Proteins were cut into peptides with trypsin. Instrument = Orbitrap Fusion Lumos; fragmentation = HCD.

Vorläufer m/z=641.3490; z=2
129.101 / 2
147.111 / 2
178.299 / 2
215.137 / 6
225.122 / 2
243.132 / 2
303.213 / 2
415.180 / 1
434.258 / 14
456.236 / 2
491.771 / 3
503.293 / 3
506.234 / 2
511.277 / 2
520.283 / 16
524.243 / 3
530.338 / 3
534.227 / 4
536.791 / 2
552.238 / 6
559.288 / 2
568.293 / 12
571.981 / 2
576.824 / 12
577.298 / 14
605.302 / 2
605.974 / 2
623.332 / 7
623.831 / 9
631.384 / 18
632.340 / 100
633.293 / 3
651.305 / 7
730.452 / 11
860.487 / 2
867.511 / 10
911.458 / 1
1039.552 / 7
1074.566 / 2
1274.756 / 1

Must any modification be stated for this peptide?
No, nothing to report.

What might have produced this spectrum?
ELGDHVTNLRK
Probability correct: 0.99
Close rivals: none

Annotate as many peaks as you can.
m/z 147.111: y1
m/z 303.213: y2
m/z 530.338: y4
m/z 631.384: y5
m/z 730.452: y6
m/z 867.511: y7
m/z 434.258: y7(2+)
m/z 491.771: y8(2+)
m/z 1039.552: y9
m/z 520.283: y9(2+)
m/z 576.824: y10(2+)
m/z 243.132: b2
m/z 415.180: b4
m/z 552.238: b5
m/z 651.305: b6
m/z 568.293: b10(2+)
m/z 129.101: y1-H2O
m/z 511.277: y9-H2O(2+)
m/z 225.122: b2-H2O
m/z 534.227: b5-H2O
m/z 633.293: b6-H2O
m/z 559.288: b10-H2O(2+)
m/z 215.137: a2
m/z 524.243: a5
m/z 632.340: parent-H2O(2+)

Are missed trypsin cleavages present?
Number missed: 1, directly after R10.

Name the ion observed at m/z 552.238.
The ion observed at m/z 552.238 is b5. It represents the first 5 residues (ELGDH), charge 1+.